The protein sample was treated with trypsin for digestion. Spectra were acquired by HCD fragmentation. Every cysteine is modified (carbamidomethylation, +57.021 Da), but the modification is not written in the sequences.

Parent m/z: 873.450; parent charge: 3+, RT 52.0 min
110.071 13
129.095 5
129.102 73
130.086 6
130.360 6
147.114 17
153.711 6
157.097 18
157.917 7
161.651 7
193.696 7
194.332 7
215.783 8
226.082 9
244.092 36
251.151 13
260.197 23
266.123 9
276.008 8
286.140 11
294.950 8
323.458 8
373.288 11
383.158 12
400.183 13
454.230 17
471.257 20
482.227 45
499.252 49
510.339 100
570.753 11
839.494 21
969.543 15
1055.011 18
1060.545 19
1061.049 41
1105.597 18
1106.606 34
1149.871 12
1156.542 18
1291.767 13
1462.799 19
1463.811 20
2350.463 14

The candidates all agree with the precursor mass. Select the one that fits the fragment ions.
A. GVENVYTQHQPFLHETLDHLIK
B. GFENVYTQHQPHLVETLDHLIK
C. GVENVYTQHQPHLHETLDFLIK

Choose A, GVENVYTQHQPFLHETLDHLIK.

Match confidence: secure, 99%
Fragment matches: imm. H at 110.07; a2 at 129.10; y1-NH3 at 130.09; y1 at 147.11; b2 at 157.10; internal EN-H2O at 226.08; internal EN at 244.09; internal LH at 251.15; y2 at 260.20; internal QH at 266.12; b3 at 286.14; y3 at 373.29; b4-NH3 at 383.16; b4 at 400.18; a5 at 471.26; b5-NH3 at 482.23; b5 at 499.25; y4 at 510.34; y7 at 839.49; b18++ at 1055.01; y17++ at 1060.55; y17++ iso1 at 1061.05; y9 at 1105.60; b10 at 1156.54; y12 at 1462.80; y12 iso1 at 1463.81